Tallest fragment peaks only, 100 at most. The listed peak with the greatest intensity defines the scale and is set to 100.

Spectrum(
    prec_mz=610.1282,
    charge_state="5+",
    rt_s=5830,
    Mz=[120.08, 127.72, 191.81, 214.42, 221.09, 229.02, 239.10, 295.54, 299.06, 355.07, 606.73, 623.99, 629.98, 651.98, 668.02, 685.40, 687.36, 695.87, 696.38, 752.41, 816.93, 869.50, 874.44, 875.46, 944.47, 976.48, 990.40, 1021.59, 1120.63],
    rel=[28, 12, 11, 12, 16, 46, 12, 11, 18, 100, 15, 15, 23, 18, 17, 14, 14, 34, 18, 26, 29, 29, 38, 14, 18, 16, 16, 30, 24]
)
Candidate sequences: {"KSLQDIIAILGM(ox)DELSEEDKLTVSRAR": 0.90}
PTMs: oxidation on M12
Molecular formula: C129H224N36O46S
Calculated mass: 3045.6016 Da
Precursor error: +1.0 ppm
Bond coverage: 7 of 26
Protein: ATP synthase F(1) complex subunit beta, mitochondrial (ATP5F1B, P06576)
Residues: 432-458
Organism: Homo sapiens
Neutral mass: 3045.605 Da
Order not fixed by the main ion series: K1-I6, I7-A8, G11-M12, S16-R27
Peak identities: {"parent-NH3^5+": 606.73, "b6": 685.40, "y12-NH3^2+": 687.36, "y12^2+": 695.87, "y13^2+": 752.41, "y14^2+": 816.93, "b8": 869.50, "y15^2+": 874.44, "y17^2+": 976.48}

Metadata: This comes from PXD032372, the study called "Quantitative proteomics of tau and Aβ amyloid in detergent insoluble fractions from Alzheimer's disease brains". In terms of species, the sample is from Homo sapiens. Conditions of this sample: material: frontal cortex; clinical group: Alzheimer's disease. The digestion used Lys-N. Recorded with HCD fragmentation (instrument: Orbitrap Eclipse).